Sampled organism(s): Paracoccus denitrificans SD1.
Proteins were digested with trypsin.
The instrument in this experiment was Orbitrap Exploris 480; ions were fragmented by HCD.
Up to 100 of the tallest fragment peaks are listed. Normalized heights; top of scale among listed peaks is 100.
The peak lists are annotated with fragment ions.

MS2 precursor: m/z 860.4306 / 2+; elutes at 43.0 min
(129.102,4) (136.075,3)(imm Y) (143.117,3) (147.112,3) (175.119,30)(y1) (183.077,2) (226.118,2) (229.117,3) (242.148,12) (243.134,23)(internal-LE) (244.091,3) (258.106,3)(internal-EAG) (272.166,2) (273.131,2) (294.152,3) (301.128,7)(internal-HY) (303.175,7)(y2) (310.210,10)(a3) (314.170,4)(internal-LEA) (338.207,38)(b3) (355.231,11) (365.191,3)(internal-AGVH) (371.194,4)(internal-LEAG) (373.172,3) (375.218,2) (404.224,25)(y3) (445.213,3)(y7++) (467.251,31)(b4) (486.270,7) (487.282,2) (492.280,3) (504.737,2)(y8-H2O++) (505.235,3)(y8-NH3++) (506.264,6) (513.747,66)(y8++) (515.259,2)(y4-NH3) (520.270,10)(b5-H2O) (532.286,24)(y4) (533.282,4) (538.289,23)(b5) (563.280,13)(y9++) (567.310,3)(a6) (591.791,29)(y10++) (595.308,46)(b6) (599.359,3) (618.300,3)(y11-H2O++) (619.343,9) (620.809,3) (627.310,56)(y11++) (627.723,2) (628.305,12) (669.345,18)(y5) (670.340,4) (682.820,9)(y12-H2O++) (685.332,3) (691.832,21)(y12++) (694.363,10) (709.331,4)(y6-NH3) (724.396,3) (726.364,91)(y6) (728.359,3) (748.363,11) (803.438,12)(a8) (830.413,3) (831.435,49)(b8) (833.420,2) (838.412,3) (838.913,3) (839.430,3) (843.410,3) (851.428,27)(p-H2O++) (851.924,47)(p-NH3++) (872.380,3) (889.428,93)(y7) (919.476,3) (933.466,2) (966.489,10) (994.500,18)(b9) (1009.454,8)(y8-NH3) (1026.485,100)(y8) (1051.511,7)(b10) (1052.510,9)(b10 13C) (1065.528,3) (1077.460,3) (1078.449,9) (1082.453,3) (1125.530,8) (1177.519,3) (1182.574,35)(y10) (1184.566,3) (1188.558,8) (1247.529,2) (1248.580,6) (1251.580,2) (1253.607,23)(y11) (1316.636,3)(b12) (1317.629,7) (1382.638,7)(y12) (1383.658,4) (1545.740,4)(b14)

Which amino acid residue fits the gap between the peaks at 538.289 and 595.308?
A difference of 57.019 is observed; it matches glycine (G), residue mass 57.021.

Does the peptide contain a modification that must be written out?
Yes, the peptide is modified: cyclisation to pyroglutamate on the N-terminus.

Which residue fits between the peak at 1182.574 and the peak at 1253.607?
The residue mass of alanine (A) is 71.037, which matches the gap of 71.033.

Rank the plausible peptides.
(pyro)-QLLEAGVHYGHQTQR - near certain, 99%

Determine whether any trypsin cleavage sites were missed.
It has none.

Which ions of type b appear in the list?
b3, b4, b5, b6, b8, b9, b10, b12 and b14.

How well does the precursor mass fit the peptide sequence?
Taking 860.4317 as the calculated m/z, the error equals -1.3 ppm.